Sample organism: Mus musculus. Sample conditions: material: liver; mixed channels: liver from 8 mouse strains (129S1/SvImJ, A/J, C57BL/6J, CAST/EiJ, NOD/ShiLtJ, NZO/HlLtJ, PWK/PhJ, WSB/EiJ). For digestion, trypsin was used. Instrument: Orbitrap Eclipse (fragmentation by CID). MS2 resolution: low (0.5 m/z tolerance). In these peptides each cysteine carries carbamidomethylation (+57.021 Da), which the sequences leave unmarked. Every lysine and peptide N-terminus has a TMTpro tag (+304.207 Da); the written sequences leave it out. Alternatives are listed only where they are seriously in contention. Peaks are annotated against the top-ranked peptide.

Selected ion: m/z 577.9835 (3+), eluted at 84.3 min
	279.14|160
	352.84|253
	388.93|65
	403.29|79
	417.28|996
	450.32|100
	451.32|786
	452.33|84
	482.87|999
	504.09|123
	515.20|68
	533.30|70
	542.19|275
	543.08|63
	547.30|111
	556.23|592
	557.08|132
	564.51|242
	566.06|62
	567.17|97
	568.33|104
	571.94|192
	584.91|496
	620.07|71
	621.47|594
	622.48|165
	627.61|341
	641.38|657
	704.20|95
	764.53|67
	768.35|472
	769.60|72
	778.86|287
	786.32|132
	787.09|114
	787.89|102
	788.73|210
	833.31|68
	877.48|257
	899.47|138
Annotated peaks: 451.32 [y(1)]; 564.51 [y(2)]; 621.47 [y(3)]; 768.35 [y(4)]; 899.47 [y(5)]; 450.32 [y(5)++]; 515.20 [y(6)++]; 567.17 [b(2)]; 704.20 [b(3)]; 352.84 [b(3)++]; 833.31 [b(4)]; 417.28 [b(4)++]; 482.87 [b(5)++]; 556.23 [b(6)++]; 584.91 [b(7)++]; 547.30 [b(6)-H2O++ or y(2)-NH3]; 571.94 [precursor-H2O+++]; 622.48 [y(3) isotope]
Hits:
* FDHEMFGLK: firm, 99%
Mods: only the fixed ones; Chemical formula: C68[13C]14H124N14[15N]4O20S; Error: -1.4 ppm; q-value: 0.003; Protein: Flavin-containing monooxygenase 5 (Fmo5, P97872); Residues: 265-273; Taxon: Mus musculus; Order not fixed by the main ion series: F1-D2